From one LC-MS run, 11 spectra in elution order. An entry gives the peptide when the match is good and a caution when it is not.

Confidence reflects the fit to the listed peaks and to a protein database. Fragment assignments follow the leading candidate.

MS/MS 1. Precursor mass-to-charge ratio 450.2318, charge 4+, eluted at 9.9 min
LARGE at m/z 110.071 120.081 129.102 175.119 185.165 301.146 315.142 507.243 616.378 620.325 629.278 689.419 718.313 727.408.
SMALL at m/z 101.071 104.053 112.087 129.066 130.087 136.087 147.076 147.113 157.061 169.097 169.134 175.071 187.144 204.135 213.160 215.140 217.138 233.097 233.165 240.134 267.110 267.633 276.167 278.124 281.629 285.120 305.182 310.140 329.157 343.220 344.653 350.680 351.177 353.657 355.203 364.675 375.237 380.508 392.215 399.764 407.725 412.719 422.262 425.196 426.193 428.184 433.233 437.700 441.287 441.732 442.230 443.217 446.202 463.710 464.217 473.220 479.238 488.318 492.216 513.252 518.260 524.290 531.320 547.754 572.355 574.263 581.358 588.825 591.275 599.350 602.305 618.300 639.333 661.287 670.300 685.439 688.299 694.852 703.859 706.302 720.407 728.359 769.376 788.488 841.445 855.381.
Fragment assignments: 147.113 is y1, 204.135 is y2, 524.290 is y9²⁺, 588.825 is y10²⁺, 639.333 is y11²⁺, 703.859 is y12²⁺, 769.376 is y13²⁺, 513.252 is y13³⁺, 129.102 is y1-H2O, 130.087 is y1-NH3, 694.852 is y12-H2O²⁺, 233.165 is a2, 101.071 is immonium Q, 104.053 is immonium M, 120.081 is immonium F
Call: FLMETEKEKDKSQGK (fairly confident)
PTMs: none
Chemical formula: C77H128N20O27S
Mass error: +0.1 ppm
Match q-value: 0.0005
Source protein: Uncharacterized protein (Amuc_1910, B2UNK8)
Taxon: Akkermansia muciniphila
Neutral mass: 1796.898 Da
Residues the ladder does not order: F1-L2, K7-Q13

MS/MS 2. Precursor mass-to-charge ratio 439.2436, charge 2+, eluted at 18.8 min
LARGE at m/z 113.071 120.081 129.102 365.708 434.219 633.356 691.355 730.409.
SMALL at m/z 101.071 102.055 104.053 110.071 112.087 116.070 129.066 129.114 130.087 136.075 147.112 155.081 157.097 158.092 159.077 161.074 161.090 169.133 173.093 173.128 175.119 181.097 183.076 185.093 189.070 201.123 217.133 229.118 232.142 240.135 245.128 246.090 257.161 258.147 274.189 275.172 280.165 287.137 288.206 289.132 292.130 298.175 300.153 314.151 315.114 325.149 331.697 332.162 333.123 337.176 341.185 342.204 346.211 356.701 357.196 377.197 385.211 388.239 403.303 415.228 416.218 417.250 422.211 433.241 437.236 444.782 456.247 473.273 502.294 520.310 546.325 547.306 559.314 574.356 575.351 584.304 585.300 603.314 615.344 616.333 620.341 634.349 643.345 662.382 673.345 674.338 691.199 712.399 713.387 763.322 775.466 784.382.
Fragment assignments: 147.112 is y1, 275.172 is y2, 346.211 is y3, 433.241 is y4, 546.325 is y5, 633.356 is y6, 730.409 is y7, 365.708 is y7²⁺, 245.128 is b2, 332.162 is b3, 603.314 is b6, 129.102 is y1-H2O, 130.087 is y1-NH3, 257.161 is y2-H2O, 258.147 is y2-NH3, 415.228 is y4-H2O, 416.218 is y4-NH3, 615.344 is y6-H2O, 616.333 is y6-NH3, 712.399 is y7-H2O, 713.387 is y7-NH3, 356.701 is y7-H2O²⁺, 357.196 is y7-NH3²⁺, 314.151 is b3-H2O, 585.300 is b6-H2O, 217.133 is a2, 157.097 is int. PS-CO, 159.077 is int. SA, 173.128 is int. SI-CO, 185.093 is int. PS, 201.123 is int. SI, 280.165 is int. PSI-H2O, 287.137 is int. SAQ, 298.175 is int. PSI, 385.211 is int. PSIS, 456.247 is int. PSISA, 584.304 is int. PSISAQ, 101.071 is immonium Q, 120.081 is immonium F
Call: FPSISAQK (confident)
PTMs: none
Chemical formula: C40H64N10O12
Mass error: +2.4 ppm
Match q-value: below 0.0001
Source protein: Peptidase M20 (Amuc_1759, B2UMM1)
Taxon: Akkermansia muciniphila
Neutral mass: 876.473 Da
Residues the ladder does not order: none
Likely also present: GMGSLGAMR/2 at m/z 440.21, with 175.119 is y1, 189.070 is b2, 246.090 is b3, 333.123 is b4, 377.197 is y3, 434.219 is y4, 547.306 is y5, 691.355 is y7

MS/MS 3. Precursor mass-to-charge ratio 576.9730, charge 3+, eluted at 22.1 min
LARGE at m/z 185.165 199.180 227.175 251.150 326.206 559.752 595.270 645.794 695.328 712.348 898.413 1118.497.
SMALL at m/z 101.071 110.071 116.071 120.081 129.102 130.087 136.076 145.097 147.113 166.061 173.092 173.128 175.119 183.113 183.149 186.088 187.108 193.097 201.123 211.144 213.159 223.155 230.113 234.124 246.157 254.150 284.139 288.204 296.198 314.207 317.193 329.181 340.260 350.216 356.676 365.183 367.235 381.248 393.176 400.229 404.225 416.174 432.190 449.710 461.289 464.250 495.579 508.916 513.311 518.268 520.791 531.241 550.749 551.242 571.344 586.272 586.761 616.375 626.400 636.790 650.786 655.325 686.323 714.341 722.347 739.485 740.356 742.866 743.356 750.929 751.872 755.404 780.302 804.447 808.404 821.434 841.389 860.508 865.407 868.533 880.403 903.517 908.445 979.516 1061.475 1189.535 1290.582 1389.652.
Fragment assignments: 175.119 is y1, 246.157 is y2, 317.193 is y3, 404.225 is y4, 518.268 is y5, 655.325 is y6, 712.348 is y7, 356.676 is y7²⁺, 841.389 is y8, 898.413 is y9, 449.710 is y9²⁺, 1061.475 is y10, 531.241 is y10²⁺, 1118.497 is y11, 559.752 is y11²⁺, 1189.535 is y12, 595.270 is y12²⁺, 1290.582 is y13, 645.794 is y13²⁺, 1389.652 is y14, 695.328 is y14²⁺, 751.872 is y15²⁺, 227.175 is b2, 340.260 is b3, 880.403 is y9-H2O, 550.749 is y11-H2O²⁺, 551.242 is y11-NH3²⁺, 586.761 is y12-NH3²⁺, 636.790 is y13-H2O²⁺, 686.323 is y14-H2O²⁺, 742.866 is y15-H2O²⁺, 743.356 is y15-NH3²⁺, 199.180 is a2, 145.097 is int. TA-CO, 173.092 is int. TA, 173.128 is int. VT-CO, 183.113 is int. VT-H2O, 185.165 is int. IV-CO, 201.123 is int. VT, 213.159 is int. IV, 230.113 is int. TAG, 296.198 is int. IVT-H2O, 314.207 is int. IVT, 329.181 is int. VTAG, 393.176 is int. TAGY, 110.071 is immonium H, 136.076 is immonium Y
Call: ILIVTAGYGEGHNSAAR (confident)
PTMs: none
Chemical formula: C75H121N23O24
Mass error: +1.0 ppm
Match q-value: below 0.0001
Source protein: Monogalactosyldiacylglycerol synthase (Amuc_0973, B2UQS0)
Taxon: Akkermansia muciniphila
Neutral mass: 1727.897 Da
Residues the ladder does not order: none
Likely also present: TGQEIILPQR/2 at m/z 577.83, with 400.229 is y3, 513.311 is y4, 626.400 is y5, 739.485 is y6

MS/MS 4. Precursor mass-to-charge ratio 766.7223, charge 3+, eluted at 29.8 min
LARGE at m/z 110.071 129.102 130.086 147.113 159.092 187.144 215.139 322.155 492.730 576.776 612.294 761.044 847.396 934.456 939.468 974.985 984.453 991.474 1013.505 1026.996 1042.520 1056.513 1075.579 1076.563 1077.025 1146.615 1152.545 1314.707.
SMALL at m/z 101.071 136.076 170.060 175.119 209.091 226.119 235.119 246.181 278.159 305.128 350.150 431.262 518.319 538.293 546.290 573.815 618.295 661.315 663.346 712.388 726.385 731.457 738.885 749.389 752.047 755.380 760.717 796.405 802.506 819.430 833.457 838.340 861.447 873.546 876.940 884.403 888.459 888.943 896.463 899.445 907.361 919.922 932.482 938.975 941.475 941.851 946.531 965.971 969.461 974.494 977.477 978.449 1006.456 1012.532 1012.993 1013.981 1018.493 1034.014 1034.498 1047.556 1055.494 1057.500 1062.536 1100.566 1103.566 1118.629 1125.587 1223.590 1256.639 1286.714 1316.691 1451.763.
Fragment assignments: 147.113 is y1, 246.181 is y2, 431.262 is y4, 546.290 is y5, 661.315 is y6, 847.396 is y7, 984.453 is y8, 492.730 is y8²⁺, 1055.494 is y9, 1152.545 is y10, 576.776 is y10²⁺, 1223.590 is y11, 612.294 is y11²⁺, 896.463 is y16²⁺, 1042.520 is y18²⁺, 215.139 is b2, 663.346 is b5, 833.457 is b7, 946.531 is b8, 1075.579 is b9, 538.293 is b9²⁺, 1146.615 is b10, 573.815 is b10²⁺, 1314.707 is b12, 1451.763 is b13, 726.385 is b13²⁺, 819.430 is b14²⁺, 876.940 is b15²⁺, 934.456 is b16²⁺, 991.474 is b17²⁺, 1026.996 is b18²⁺, 129.102 is y1-H2O, 130.086 is y1-NH3, 322.155 is y6-H2O²⁺, 187.144 is a2, 1118.629 is a10, 1286.714 is a12, 760.717 is p-H2O³⁺, 761.044 is p-NH3³⁺, 110.071 is immonium H, 136.076 is immonium Y, 159.092 is immonium W
Call: TIYERLGLEAPAHWDDNAVK (confident)
PTMs: none
Chemical formula: C103H156N28O32
Mass error: +0.4 ppm
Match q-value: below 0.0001
Source protein: Vitamin B12-dependent ribonucleotide reductase (Amuc_1970, B2UNR7)
Taxon: Akkermansia muciniphila
Neutral mass: 2297.145 Da
Residues the ladder does not order: T1-I2, Y3-E4, L6-G7

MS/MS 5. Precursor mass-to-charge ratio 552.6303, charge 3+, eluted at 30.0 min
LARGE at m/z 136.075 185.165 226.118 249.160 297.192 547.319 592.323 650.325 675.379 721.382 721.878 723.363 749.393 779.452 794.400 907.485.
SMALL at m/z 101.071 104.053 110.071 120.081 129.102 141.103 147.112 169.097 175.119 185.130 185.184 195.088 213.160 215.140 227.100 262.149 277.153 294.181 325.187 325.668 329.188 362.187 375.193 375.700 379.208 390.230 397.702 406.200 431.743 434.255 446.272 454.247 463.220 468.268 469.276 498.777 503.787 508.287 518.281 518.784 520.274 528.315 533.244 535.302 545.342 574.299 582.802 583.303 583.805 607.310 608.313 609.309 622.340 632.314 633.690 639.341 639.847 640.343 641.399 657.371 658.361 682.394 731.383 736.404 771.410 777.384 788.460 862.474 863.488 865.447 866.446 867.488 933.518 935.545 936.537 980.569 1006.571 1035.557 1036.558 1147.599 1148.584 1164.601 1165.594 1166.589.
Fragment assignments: 175.119 is y1, 434.255 is y3, 535.302 is y4, 592.323 is y5, 723.363 is y6, 362.187 is y6²⁺, 794.400 is y7, 397.702 is y7²⁺, 907.485 is y8, 454.247 is y8²⁺, 639.341 is y12²⁺, 195.088 is b2, 379.208 is b4, 650.325 is b7, 325.668 is b7²⁺, 749.393 is b8, 862.474 is b9, 431.743 is b9²⁺, 933.518 is b10, 518.281 is y4-NH3, 777.384 is y7-NH3, 533.244 is b6-H2O, 632.314 is b7-H2O, 731.383 is b8-H2O, 104.053 is immonium M, 110.071 is immonium H, 639.847 is y12²⁺ isotope, 640.343 is y12²⁺ 2nd isotope
Call: HGALGDVVLAMGTMKR (confident)
PTMs: none
Chemical formula: C70H122N22O20S2
Mass error: +2.6 ppm
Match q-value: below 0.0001
Source protein: Glycosyl transferase family 9 (Amuc_0755, B2UQ56)
Taxon: Akkermansia muciniphila
Neutral mass: 1654.869 Da
Residues the ladder does not order: H1-G2, A3-L4, G5-V7, M14-K15

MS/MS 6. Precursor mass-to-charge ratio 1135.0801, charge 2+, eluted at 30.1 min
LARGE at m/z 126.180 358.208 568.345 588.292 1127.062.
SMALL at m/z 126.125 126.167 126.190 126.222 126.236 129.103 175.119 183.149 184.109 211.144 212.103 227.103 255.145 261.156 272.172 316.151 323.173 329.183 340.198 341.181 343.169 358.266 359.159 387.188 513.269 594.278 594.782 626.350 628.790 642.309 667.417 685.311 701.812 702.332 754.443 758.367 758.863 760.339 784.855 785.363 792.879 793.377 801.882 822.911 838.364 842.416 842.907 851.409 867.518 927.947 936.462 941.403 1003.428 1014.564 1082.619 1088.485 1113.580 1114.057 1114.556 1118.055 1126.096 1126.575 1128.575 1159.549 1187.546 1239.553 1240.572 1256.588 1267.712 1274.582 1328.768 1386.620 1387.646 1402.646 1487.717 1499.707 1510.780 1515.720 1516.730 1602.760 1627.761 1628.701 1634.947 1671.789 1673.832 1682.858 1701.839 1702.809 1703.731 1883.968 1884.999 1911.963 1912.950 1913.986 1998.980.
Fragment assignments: 261.156 is y2, 358.208 is y3, 568.345 is y5, 667.417 is y6, 754.443 is y7, 867.518 is y8, 1082.619 is y10, 1328.768 is y12, 343.169 is b3, 941.403 is b9, 1088.485 is b10, 1187.546 is b11, 594.278 is b11²⁺, 1274.582 is b12, 1402.646 is b13, 701.812 is b13²⁺, 1515.720 is b14, 758.367 is b14²⁺, 1602.760 is b15, 801.882 is b15²⁺, 1701.839 is b16, 851.409 is b16²⁺, 1911.963 is b18, 129.103 is y1-H2O, 340.198 is y3-H2O, 341.181 is y3-NH3, 1256.588 is b12-H2O, 628.790 is b12-H2O²⁺, 792.879 is b15-H2O²⁺, 793.377 is b15-NH3²⁺, 842.416 is b16-H2O²⁺, 842.907 is b16-NH3²⁺, 1159.549 is a11, 1487.717 is a14, 1673.832 is a16, 1883.968 is a18, 1126.096 is p-H2O²⁺, 1126.575 is p-NH3²⁺, 183.149 is int. PI-CO, 184.109 is int. PN-CO, 211.144 is int. PI, 212.103 is int. PN, 227.103 is int. EP, 329.183 is int. SQL, 594.782 is b11²⁺ isotope, 758.863 is b14²⁺ isotope, 1516.730 is b14 isotope
Call: GREPASNNDFVSQLSVPIPNK (confident)
PTMs: none
Chemical formula: C98H157N29O33
Mass error: -1.9 ppm
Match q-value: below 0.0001
Source protein: Uncharacterized protein (Amuc_1663, B2UM37)
Taxon: Akkermansia muciniphila
Neutral mass: 2268.146 Da
Residues the ladder does not order: G1-E3, P4-D9, P17-I18, N20-K21

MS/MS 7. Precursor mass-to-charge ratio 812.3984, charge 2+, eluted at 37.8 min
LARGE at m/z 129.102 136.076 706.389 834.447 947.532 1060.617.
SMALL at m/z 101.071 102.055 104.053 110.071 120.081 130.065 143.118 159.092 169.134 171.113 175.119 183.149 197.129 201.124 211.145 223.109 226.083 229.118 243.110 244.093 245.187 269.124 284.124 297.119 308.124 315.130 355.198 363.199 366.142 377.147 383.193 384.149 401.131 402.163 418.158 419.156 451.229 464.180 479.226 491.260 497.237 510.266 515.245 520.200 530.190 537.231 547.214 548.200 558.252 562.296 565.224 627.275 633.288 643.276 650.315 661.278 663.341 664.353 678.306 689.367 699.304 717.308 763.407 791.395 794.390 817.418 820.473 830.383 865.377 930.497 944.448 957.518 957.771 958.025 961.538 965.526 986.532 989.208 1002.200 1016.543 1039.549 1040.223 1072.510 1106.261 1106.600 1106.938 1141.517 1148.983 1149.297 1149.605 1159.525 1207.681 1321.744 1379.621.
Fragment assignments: 245.187 is y2, 244.093 is b2, 315.130 is b3, 402.163 is b4, 515.245 is b5, 717.308 is b7, 830.383 is b8, 944.448 is b9, 1072.510 is b10, 1159.525 is b11, 1379.621 is b13, 663.341 is y6-NH3, 226.083 is b2-H2O, 297.119 is b3-H2O, 384.149 is b4-H2O, 497.237 is b5-H2O, 699.304 is b7-H2O, 1141.517 is b11-H2O, 102.055 is a1, 101.071 is immonium Q, 136.076 is immonium Y
Call: ENASISDINQSYGIL (confident)
PTMs: none
Chemical formula: C69H110N18O27
Mass error: +2.1 ppm
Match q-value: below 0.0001
Source protein: Transcriptional regulator MraZ (mraZ, B2UPK9)
Taxon: Akkermansia muciniphila
Neutral mass: 1622.782 Da
Residues the ladder does not order: E1-N2, S6-D7, Y12-G13

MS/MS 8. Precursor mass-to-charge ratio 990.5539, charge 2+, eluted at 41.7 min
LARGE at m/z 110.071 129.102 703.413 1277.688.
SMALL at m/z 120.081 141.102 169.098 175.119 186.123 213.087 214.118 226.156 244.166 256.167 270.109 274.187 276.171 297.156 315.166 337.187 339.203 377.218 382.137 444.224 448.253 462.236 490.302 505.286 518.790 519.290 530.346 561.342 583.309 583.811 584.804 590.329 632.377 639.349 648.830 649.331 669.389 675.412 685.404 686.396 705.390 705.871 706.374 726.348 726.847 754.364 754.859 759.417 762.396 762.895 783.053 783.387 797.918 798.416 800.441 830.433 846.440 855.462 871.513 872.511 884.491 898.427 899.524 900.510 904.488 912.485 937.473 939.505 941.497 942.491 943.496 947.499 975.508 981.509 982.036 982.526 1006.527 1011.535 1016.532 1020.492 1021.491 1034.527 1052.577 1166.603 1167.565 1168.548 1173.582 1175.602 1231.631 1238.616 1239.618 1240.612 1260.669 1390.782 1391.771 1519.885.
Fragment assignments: 244.166 is y2, 448.253 is y4, 561.342 is y5, 632.377 is y6, 1052.577 is y10, 1277.688 is y12, 639.349 is y12²⁺, 1390.782 is y13, 214.118 is b2, 315.166 is b3, 462.236 is b4, 590.329 is b5, 703.413 is b6, 129.102 is y1-H2O, 226.156 is y2-H2O, 1260.669 is y12-NH3, 297.156 is b3-H2O, 444.224 is b4-H2O, 685.404 is b6-H2O, 186.123 is a2, 982.036 is p-NH3²⁺, 339.203 is int. IPQ, 377.218 is int. TFK, 490.302 is int. TFKI, 120.081 is immonium F
Call: NVTFKIPQLGSYALGFPK (confident)
PTMs: none
Chemical formula: C95H146N22O24
Mass error: +2.6 ppm
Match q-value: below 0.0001
Source protein: PDZ domain-containing protein (Amuc_2107, B2UPN8)
Taxon: Akkermansia muciniphila
Neutral mass: 1979.093 Da
Residues the ladder does not order: N1-V2, P7-Q8, L9-Y12, G15-F16, P17-K18

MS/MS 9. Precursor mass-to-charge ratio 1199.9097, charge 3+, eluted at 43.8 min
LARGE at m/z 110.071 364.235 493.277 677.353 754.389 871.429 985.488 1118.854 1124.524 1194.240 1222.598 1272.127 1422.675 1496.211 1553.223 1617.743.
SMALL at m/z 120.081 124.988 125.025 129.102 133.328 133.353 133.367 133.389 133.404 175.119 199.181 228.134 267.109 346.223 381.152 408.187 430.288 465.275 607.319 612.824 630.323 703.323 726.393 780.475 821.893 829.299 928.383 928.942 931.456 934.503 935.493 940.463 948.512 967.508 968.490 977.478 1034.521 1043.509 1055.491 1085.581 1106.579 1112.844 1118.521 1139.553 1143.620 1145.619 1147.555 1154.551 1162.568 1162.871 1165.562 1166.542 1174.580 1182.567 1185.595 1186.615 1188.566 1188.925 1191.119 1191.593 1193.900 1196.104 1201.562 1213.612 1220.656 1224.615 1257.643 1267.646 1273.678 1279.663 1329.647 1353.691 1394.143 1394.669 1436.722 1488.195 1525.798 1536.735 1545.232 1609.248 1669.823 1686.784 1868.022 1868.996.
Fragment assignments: 175.119 is y1, 430.288 is y3, 612.824 is y10²⁺, 1353.691 is y11, 677.353 is y11²⁺, 821.893 is y14²⁺, 985.488 is y17²⁺, 1124.524 is y19²⁺, 1222.598 is y21²⁺, 1272.127 is y22²⁺, 1329.647 is y23²⁺, 1394.143 is y24²⁺, 1422.675 is y25²⁺, 1496.211 is y26²⁺, 1553.223 is y27²⁺, 1617.743 is y28²⁺, 364.235 is b3, 493.277 is b4, 607.319 is b5, 754.389 is b6, 940.463 is b8, 1055.491 is b9, 1154.551 is b10, 871.429 is b15²⁺, 928.942 is b16²⁺, 1165.562 is y20-NH3²⁺, 1609.248 is y28-NH3²⁺, 346.223 is b3-H2O, 199.181 is a2, 726.393 is a6, 1193.900 is p-H2O³⁺, 1194.240 is p-NH3³⁺, 267.109 is int. HE, 381.152 is int. HEN, 110.071 is immonium H, 120.081 is immonium F
Call: LIHENFGEDVPVYDLDVSSDESVNAFFERVR (confident)
PTMs: none
Chemical formula: C160H237N41O54
Mass error: +0.4 ppm
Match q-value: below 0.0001
Source protein: Enoyl-[acyl-carrier-protein] reductase [NADH] (Amuc_1642, B2UM18)
Taxon: Akkermansia muciniphila
Neutral mass: 3596.707 Da
Residues the ladder does not order: L1-H3, P11-V12, Y13-D14, S18-D20, S22-E28, R29-V30

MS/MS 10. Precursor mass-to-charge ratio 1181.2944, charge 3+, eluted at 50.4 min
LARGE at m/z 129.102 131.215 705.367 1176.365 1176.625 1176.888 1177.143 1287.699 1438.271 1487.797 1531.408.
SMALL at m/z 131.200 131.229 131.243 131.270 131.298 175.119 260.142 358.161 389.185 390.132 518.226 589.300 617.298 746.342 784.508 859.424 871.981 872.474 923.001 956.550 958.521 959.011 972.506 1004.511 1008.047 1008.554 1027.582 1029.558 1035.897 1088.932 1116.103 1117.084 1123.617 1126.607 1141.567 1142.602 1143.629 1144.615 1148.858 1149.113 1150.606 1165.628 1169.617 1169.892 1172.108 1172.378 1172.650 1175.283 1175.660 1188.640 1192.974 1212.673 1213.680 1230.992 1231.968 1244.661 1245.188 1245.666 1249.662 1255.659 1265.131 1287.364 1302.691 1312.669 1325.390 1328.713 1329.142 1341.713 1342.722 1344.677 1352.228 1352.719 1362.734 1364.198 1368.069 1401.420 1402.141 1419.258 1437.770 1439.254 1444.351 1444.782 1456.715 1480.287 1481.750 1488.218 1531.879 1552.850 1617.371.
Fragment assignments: 175.119 is y1, 705.367 is y6, 1004.511 is y9, 1141.567 is y10, 1364.198 is y26²⁺, 1213.680 is b12, 1419.258 is b28²⁺, 1175.283 is p-H2O³⁺
Call: TTLTLTAIAQAQKSGGLAAFIDVEHALDPQYAAR (tentative)
Neutral mass: 3540.861 Da

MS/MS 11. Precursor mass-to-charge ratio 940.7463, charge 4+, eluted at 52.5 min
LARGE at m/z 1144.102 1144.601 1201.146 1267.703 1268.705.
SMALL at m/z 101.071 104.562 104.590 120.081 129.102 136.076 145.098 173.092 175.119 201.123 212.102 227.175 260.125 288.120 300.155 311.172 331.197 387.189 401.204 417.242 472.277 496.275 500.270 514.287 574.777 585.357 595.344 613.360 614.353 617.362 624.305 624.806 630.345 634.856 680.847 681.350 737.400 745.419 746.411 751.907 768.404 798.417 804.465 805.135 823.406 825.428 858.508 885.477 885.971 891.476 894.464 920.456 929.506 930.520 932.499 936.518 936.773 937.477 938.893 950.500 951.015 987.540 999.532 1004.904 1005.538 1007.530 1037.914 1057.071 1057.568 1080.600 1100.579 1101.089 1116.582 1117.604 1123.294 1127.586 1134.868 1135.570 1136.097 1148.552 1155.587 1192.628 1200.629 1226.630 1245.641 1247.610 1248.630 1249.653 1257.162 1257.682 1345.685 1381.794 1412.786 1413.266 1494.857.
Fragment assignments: 175.119 is y1, 417.242 is y3, 617.362 is y5, 745.419 is y6, 858.508 is y7, 987.540 is y8, 1116.582 is y9, 1345.685 is y11, 737.400 is y12²⁺, 950.500 is y16²⁺, 1007.530 is y17²⁺, 1057.071 is y18²⁺, 1100.579 is y19²⁺, 1144.102 is y20²⁺, 1200.629 is y21²⁺, 1257.162 is y22²⁺, 173.092 is b2, 260.125 is b3, 823.406 is b8, 1148.552 is b11, 1247.610 is b12, 1226.630 is y10-H2O, 1135.570 is y20-NH3²⁺, 1249.653 is b24-H2O²⁺, 145.098 is a2, 311.172 is int. VNP, 101.071 is immonium Q, 120.081 is immonium F, 136.076 is immonium Y, 1057.568 is y18²⁺ isotope, 1144.601 is y20²⁺ isotope
Call: TASYGPFVNPNVLLSSVNLQNAKTQEELQSLLER (confident)
PTMs: none
Chemical formula: C165H267N45O55
Mass error: +2.2 ppm
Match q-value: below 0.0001
Source protein: Uncharacterized protein (Amuc_1599, B2ULN2)
Taxon: Akkermansia muciniphila
Neutral mass: 3758.956 Da
Residues the ladder does not order: T1-A2, Y4-V8, N9-N11, L19-A22, T24-Q25, S30-L31, L32-E33

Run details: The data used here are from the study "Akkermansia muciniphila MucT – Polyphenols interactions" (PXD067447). Species of origin: Akkermansia muciniphila ATCC BAA-835. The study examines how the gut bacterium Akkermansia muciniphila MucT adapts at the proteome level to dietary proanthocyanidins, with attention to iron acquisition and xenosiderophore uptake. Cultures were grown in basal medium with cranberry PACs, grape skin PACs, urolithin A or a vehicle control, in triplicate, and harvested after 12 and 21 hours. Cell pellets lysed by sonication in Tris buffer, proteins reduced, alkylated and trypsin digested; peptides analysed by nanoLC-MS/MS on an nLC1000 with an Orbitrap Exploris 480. Recorded for this sample: strain: MucT (ATCC BAA-835); material: cells; medium: basal medium; treatment: vehicle control; time: 12 h. Digestion: trypsin. Precursors were fragmented using HCD; instrument: Orbitrap Exploris 480.